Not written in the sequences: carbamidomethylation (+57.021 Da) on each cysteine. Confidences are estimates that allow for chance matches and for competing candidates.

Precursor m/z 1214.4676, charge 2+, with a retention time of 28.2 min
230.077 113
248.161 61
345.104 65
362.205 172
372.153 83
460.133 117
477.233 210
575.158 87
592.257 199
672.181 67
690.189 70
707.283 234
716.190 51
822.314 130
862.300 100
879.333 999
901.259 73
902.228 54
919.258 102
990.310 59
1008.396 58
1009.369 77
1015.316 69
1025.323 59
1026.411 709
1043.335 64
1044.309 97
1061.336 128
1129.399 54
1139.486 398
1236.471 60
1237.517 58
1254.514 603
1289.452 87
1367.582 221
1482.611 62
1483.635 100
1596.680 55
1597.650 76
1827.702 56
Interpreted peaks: 879.333: y8 | 1026.411: y9 | 1254.514: y11 | 1139.486: y10 | 707.283: y6 | 1367.582: y12 | 477.233: y4 | 592.257: y5 | 362.205: y3 | 822.314: y7 | 1061.336: b11 | 460.133: int DDDN | 230.077: int DN | 862.300: y8-NH3 | 1044.309: b11-NH3 | 1289.452: b13 | 372.153: b5 | 1009.369: y9-NH3 | 345.104: int DDN | 1043.335: b11-H2O | 1482.611: y13 | 248.161: y2 | 1008.396: y9-H2O | 1596.680: y14
Rank 1: AAGGDDDDDNDIDLFGDDDDNTK (99%)
Modified residues: none
Theoretical neutral mass: 2426.9106 Da
Bonds covered: 14 of 22
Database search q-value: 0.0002
Residues the ladder does not order: A1-D5, T22-K23

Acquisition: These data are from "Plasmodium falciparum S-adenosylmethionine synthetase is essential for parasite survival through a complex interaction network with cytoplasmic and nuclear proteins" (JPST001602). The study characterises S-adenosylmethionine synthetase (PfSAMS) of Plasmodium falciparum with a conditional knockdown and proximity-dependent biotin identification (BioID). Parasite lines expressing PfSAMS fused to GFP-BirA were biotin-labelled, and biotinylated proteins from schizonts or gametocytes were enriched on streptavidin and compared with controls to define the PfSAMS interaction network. Sample conditions: organism: Plasmodium falciparum; strain: NF54; extract: streptavidin pull-down of biotinylated proteins; method: nanoLC-MS/MS Orbitrap Exploris 480 DDA positive mode. Cleaved with trypsin. How were the ions fragmented? By HCD.